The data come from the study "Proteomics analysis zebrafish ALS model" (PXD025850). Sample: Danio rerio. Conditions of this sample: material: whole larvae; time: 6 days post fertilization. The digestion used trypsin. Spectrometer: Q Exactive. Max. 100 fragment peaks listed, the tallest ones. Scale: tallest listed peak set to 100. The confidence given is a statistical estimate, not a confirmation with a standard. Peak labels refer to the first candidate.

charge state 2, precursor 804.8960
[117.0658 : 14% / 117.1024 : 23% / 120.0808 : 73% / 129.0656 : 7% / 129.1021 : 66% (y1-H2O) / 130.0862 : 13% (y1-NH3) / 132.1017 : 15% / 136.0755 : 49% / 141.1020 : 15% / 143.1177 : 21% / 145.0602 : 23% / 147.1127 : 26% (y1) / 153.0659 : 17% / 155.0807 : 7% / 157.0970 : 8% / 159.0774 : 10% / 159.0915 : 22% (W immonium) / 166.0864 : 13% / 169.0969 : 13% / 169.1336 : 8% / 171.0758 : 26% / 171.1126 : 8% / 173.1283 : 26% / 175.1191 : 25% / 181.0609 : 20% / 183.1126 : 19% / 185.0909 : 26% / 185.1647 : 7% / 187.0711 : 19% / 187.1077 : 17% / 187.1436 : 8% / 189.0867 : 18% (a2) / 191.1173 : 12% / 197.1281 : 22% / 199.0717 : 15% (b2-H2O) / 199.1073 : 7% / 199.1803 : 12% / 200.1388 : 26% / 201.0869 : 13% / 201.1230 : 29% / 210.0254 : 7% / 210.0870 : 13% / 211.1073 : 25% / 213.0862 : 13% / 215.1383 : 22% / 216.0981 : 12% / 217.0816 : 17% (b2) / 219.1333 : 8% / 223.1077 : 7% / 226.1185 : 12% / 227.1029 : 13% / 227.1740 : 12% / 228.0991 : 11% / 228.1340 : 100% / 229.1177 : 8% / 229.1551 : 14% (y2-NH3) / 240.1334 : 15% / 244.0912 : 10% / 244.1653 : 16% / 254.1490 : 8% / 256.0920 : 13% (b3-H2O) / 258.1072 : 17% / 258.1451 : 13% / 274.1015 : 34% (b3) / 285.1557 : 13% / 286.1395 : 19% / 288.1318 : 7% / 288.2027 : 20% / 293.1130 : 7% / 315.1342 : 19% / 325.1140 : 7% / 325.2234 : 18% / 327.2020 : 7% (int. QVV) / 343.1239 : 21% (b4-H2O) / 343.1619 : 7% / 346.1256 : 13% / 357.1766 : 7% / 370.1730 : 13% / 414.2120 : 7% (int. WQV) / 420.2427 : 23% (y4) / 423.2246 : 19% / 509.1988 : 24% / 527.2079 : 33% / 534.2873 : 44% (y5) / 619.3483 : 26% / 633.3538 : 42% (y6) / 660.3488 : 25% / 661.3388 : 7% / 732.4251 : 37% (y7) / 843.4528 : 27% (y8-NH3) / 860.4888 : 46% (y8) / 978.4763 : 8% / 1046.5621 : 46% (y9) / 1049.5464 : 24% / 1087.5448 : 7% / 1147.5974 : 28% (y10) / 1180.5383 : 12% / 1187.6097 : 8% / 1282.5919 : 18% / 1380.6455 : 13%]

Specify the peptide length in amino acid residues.
15 residues in total.

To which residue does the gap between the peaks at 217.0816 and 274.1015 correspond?
Gap of 57.0199 observed, consistent with residue mass 57.0215 for glycine (G).

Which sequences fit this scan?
{"ESGSTTWQVVNSSVK": 0.99}

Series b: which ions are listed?
b2 and b3.